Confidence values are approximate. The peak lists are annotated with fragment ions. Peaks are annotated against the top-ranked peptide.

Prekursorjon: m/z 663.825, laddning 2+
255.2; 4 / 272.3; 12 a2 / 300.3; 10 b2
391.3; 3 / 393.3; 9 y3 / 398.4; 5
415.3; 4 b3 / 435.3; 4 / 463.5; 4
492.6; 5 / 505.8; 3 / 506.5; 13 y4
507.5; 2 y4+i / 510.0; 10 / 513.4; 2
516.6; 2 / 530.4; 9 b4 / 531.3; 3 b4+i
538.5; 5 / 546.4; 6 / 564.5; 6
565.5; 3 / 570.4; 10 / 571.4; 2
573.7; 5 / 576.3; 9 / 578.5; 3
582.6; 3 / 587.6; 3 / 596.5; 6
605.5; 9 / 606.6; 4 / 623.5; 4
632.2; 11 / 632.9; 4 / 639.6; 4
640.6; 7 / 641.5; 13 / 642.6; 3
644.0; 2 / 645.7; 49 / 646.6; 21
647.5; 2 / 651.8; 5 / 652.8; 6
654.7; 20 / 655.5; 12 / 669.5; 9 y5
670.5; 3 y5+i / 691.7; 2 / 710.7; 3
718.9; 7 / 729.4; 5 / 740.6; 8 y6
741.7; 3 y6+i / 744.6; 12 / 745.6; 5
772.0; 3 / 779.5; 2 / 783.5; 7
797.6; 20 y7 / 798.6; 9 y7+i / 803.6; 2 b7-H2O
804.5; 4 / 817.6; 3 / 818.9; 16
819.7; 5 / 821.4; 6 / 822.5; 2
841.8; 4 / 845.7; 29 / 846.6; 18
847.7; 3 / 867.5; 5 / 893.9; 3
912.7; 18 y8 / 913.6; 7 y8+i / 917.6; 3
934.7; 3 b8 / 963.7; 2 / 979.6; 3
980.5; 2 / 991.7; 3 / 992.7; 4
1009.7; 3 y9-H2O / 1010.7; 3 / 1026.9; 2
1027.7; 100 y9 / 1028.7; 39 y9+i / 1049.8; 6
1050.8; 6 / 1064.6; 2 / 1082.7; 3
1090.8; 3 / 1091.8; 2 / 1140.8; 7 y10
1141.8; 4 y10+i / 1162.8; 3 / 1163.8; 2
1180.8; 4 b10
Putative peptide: WLDDGAYLM[Oxidation]VK (confident, 99%)
Modifications: oxidation on M9
Elemental formula: C61H91N13O18S
Monoisotopic mass: 1325.6326 Da
Explained intensity: 39%
Bonds covered: 9 of 10

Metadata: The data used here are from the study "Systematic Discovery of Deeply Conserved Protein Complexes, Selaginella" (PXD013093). Taxonomy: Selaginella moellendorffii. The sample was digested using trypsin. Tandem mass spectra were obtained on Orbitrap Fusion Lumos. Fragment masses are of low resolution, good to about 0.5 m/z.